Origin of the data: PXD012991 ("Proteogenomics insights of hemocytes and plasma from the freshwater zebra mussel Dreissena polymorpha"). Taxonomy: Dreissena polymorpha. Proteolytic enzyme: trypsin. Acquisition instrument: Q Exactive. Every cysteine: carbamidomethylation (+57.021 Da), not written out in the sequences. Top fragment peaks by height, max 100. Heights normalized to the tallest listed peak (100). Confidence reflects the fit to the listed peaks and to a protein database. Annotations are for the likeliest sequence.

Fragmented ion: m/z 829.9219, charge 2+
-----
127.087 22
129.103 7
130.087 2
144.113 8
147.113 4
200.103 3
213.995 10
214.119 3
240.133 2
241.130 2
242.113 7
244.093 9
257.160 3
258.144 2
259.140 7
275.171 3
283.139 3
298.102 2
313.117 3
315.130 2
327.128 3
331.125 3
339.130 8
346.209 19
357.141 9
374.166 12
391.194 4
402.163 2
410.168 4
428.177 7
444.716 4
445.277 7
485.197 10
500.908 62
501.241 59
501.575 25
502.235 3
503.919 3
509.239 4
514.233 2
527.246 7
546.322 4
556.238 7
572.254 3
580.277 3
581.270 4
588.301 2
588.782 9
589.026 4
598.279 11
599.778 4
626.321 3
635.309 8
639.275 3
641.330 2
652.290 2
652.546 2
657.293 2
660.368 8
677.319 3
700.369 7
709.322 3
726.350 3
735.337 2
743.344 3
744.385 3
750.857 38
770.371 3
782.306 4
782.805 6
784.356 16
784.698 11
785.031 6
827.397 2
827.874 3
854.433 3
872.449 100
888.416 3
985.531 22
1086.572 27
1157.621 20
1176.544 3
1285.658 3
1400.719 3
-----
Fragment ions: 147.113 (y1 +K), 275.171 (y2 +Q), 346.209 (y3 +A), 445.277 (y4 +V), 546.322 (y5 +T), 660.368 (y6 +N), 872.449 (y8 +PD), 985.531 (y9 +L), 1086.572 (y10 +T), 1157.621 (y11 +A), 1285.658 (y12 +Q), 1400.719 (y13 +D), 744.385 (y14^2 +S), 259.140 (b2 +K[+43.0058]S), 374.166 (b3 +D), 502.235 (b4 +Q), 129.103 (y1-18), 130.087 (y1-17), 257.160 (y2-18), 258.144 (y2-17), 854.433 (y8-18), 241.130 (b2-18), 242.113 (b2-17), 357.141 (b3-17), 485.197 (b4-17), 556.238 (b5-17), 657.293 (b6-17), 770.371 (b7-17), 144.113 (a1), 200.103 (internal QA), 244.093 (internal DQ), 313.117 (internal SDQ-18), 315.130 (internal DQA), 327.128 (internal PDN), 331.125 (internal SDQ), 402.163 (internal SDQA), 428.177 (internal PDNT), 527.246 (internal PDNTV)
Top candidate: K[+43.0058]SDQATLPDNTVAQK (highly likely)
Modified residues: carbamylation on K1; Precursor mass error: +1.3 ppm; Matched intensity: 47%